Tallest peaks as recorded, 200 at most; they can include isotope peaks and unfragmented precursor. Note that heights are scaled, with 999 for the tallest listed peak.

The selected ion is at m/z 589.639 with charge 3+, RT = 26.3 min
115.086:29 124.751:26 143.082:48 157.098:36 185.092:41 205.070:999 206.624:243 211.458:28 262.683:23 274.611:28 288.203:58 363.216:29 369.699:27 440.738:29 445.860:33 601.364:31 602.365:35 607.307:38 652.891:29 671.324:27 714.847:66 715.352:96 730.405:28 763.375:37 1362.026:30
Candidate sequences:
* AAVPSGASTGTHEALELR [0.90]
Modifications: none | Formula: C74H123N23O27 | Calculated monoisotopic mass: 1765.8959 Da | Share of listed intensity explained: 22% | Protein's organism: Pyrococcus furiosus | Precursor neutral mass: 1765.895 Da | Residues the ladder does not order: G6-A7, S8-H12, A14-E16, L17-R18
What each peak is: a2 at 115.086; b2 at 143.082; y2 at 288.203; y5 at 601.364; y11²⁺ at 607.307; y13²⁺ at 671.324; y14²⁺ at 714.847; y14²⁺ M+1 at 715.352; y6 at 730.405; y15²⁺ at 763.375

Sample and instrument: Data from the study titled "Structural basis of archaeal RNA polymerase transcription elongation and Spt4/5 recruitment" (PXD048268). The sample material stems from Pyrococcus furiosus. Structure-function study of archaeal RNA polymerase and Spt4/5 in Pyrococcus furiosus. Affinity purification-mass spectrometry compared His-tagged RNA polymerase (rpoD-tagged strain) pulldowns with a His-tag-only control strain to identify interacting proteins, four replicates each. The digest was prepared with trypsin. Source instrument: Q Exactive HF.